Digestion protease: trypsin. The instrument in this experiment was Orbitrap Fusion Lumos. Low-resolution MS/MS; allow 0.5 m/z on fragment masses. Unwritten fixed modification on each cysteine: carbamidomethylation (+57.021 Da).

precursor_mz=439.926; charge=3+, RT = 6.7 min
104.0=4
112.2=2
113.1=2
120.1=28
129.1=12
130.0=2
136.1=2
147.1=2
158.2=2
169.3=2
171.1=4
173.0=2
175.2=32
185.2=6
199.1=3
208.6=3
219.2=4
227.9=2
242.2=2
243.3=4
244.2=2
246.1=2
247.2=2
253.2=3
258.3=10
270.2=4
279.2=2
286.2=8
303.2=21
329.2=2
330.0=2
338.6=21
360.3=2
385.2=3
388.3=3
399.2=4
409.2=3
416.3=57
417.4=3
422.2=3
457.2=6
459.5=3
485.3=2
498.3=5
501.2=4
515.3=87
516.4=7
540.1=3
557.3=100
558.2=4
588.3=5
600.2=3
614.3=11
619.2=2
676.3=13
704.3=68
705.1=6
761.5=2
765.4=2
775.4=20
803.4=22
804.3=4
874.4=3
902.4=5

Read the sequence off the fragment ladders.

Precursor m/z 439.926, charge 3+, neutral mass 1316.756 Da.

The y series is read from the C-terminus and starts from water plus a proton (19.018):
y1 175.2: +156.2 = R
y2 303.2: +128.0 = K/Q
y3 416.3: +113.1 = L/I
y4 515.3: +99.0 = V
y5 614.3: +99.0 = V
y6 761.5: +147.2 = F
Delta mass, final y ion to intact peptide (MH+): 556.3 = residues not identified by this step

b series read N-terminus first; origin at a proton (1.007):
b2 270.2: +269.2 = a gap (could be L/I + R, in either order)
b3 385.2: +115.0 = D
b5 557.3: +172.1 = a gap (could be A + T, or D + G, in either order)
b6 704.3: +147.0 = F
b7 803.4: +99.1 = V
b8 902.4: +99.0 = V
Spacing between the final b ion and MH+ minus water: 397.4 = residues not identified by this step

Partial sequence: [269.2]D[172.1]FVVL(K/Q)R. Any L could be I.

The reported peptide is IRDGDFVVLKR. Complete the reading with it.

269.2 = IR (calculated 269.185)
172.1 = GD (calculated 172.048)
Peptide mass: 1316.756 Da (calculated).

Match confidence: 99%
Fragment assignments:
ion	m/z
b5	557.3
y4	515.3
b6	704.3
y3	416.3
y1	175.2
immonium F	120.1
b7	803.4
y2	303.2
a7	775.4
a6	676.3
y5	614.3
y4++	258.3
y2-NH3	286.2
y4 iso1	516.4
b6 iso1	705.1
b8	902.4
y3-NH3	399.2
b5 iso1	558.2
b2	270.2
b7 iso1	804.3
y3 iso1	417.4
b2-NH3	253.2
b3	385.2
y3++	208.6
b5++	279.2
y6	761.5